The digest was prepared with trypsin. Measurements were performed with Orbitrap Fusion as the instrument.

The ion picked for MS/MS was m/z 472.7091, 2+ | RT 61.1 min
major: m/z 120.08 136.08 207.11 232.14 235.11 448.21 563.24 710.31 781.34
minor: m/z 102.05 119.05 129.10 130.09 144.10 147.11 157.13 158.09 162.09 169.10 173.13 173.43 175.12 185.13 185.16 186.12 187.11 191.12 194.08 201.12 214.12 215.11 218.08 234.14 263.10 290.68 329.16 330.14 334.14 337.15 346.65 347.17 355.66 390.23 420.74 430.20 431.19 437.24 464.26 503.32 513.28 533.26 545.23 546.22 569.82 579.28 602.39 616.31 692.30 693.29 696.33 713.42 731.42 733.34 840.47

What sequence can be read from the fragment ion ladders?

A neutral mass of 943.404 Da follows from the precursor at m/z 472.7091 with charge 2+.

y ions: C-terminus first, starting mass water plus a proton (19.018):
y1 175.12: +156.10 = R
y2 232.14: +57.02 = G
y3 347.17: +115.03 = D
y4 448.21: +101.04 = T
y5 563.24: +115.03 = D
y6 710.31: +147.07 = F
y7 781.34: +71.03 = A
Remainder from the last y ion to MH+: 163.07 = Y

Record: peptide YAFDTDGR, matched; mass 943.404 Da, calculated.

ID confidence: 99%
Matched peaks: 120.08 is imm. F, 136.08 is imm. Y, 158.09 is y1-NH3, 175.12 is y1, 207.11 is a2, 215.11 is y2-NH3, 232.14 is y2, 235.11 is b2, 263.10 is int(FD), 329.16 is y3-H2O, 330.14 is y3-NH3, 334.14 is int(AFD), 346.65 is y6-H2O²⁺, 347.17 is y3, 355.66 is y6²⁺, 430.20 is y4-H2O, 431.19 is y4-NH3, 448.21 is y4, 545.23 is y5-H2O, 563.24 is y5, 692.30 is y6-H2O, 710.31 is y6, 781.34 is y7
Probable second peptide in the scan: NVEVIGVSK [z=2] - 147.11 is y1, 214.12 is b2, 390.23 is y4, 503.32 is y5, 602.39 is y6, 731.42 is y7